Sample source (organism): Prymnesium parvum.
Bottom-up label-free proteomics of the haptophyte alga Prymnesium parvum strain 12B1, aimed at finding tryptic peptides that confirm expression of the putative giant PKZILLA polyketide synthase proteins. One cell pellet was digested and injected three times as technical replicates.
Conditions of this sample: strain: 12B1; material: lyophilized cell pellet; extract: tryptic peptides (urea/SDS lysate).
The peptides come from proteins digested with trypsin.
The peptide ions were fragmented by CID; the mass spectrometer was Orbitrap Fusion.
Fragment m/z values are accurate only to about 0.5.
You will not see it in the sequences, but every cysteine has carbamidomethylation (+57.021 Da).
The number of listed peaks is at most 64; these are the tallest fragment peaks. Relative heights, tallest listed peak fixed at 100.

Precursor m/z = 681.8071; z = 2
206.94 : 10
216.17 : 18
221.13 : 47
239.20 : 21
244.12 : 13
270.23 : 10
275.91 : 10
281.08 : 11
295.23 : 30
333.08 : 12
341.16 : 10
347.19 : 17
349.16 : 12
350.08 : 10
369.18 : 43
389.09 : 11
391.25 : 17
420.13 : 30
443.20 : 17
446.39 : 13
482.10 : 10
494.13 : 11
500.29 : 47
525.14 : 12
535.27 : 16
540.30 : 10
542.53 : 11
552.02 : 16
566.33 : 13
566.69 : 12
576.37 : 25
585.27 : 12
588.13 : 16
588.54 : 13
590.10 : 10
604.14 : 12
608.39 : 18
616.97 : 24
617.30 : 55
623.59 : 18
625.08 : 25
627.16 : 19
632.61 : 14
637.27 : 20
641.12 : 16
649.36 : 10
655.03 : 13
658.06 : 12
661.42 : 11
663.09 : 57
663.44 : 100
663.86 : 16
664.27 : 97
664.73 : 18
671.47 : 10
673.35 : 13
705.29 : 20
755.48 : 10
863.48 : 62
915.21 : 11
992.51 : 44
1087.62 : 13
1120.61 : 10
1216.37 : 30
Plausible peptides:
* GGQQESAEQTAEK	99%
Modified residues: none
Calculated mass: 1361.6059 Da
Matched intensity: 19%
Order not fixed by the main ion series: S6-A7, Q9-T10, E12-K13
Identified fragments: [(347.19, "y3"), (576.37, "y5"), (705.29, "y6"), (863.48, "y8"), (992.51, "y9"), (1120.61, "y10"), (625.08, "y11^2+"), (500.29, "b5"), (1087.62, "b11")]